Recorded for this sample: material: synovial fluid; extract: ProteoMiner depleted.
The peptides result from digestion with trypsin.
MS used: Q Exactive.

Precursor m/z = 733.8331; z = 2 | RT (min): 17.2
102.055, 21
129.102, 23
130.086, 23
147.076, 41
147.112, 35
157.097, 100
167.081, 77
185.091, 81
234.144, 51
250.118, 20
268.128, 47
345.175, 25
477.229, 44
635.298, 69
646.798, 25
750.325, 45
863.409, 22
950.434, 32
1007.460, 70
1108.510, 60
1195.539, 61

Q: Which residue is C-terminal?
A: That is lysine (K).

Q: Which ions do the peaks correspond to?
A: 102.055 -> imm E, 129.102 -> y1-H2O, 130.086 -> y1-NH3, 147.076 -> a2, 147.112 -> y1, 157.097 -> SP-CO internal, 167.081 -> SP-H2O internal, 185.091 -> SP internal, 234.144 -> y2, 345.175 -> y3-H2O, 477.229 -> y4, 635.298 -> y6, 646.798 -> y13^2, 750.325 -> y7, 863.409 -> y8, 950.434 -> y9, 1007.460 -> y10, 1108.510 -> y11, 1195.539 -> y12

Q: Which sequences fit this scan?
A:
* SSPSTGSLDSANESK [very strong]

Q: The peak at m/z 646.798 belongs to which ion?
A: Ion: y13^2. m/z: 646.798. Corresponds to the last 13 residues (PSTGSLDSANESK), charge 2+.

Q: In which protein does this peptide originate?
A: Arf-GAP with coiled-coil, ANK repeat and PH domain-containing protein (ACAP2, A0A3Q2HJ26), residues 382 to 396.